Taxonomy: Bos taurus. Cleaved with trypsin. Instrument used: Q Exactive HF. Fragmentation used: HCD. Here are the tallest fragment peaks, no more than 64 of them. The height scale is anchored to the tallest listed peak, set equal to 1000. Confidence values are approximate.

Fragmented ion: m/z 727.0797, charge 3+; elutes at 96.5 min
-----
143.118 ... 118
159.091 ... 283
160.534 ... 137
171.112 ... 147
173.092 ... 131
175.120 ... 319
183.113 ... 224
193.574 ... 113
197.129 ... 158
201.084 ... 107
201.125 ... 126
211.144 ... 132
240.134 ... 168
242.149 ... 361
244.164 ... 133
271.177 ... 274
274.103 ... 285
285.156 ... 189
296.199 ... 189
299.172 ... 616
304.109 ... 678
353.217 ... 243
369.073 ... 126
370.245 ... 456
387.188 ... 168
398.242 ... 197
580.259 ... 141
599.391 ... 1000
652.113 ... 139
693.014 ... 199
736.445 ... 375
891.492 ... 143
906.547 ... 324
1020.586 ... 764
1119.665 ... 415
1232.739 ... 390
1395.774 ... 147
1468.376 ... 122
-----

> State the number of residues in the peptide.
It contains 21 residues.

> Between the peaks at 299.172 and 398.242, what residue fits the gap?
Between the peaks lies a gap of 99.070, matching valine (V), for which the residue mass is 99.068.

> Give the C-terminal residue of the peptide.
The residue is arginine (R).

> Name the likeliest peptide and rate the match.
GALGVGDTLYLVNGLHPLTLR
Confidence: almost certain

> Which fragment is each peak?
y5+	599.391
y9+	1020.586
b4+	299.172
a5+	370.245
y10+	1119.665
y11+	1232.739
y6+	736.445
b3+	242.149
y8+	906.547
y1+	175.120
int GDT	274.103
y2-NH3+	271.177
b5+	398.242
int NGL	285.156
int GDTL	387.188
int LG	171.112
y16++	891.492
int PL	211.144
int LG-CO	143.118

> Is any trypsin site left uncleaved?
No missed cleavages.

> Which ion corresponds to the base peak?
m/z 599.391 corresponds to y5+, i.e. the last 5 residues (PLTLR), charge 1+.

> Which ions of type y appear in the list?
y1, y5, y6, y8, y9, y10, y11 and y16.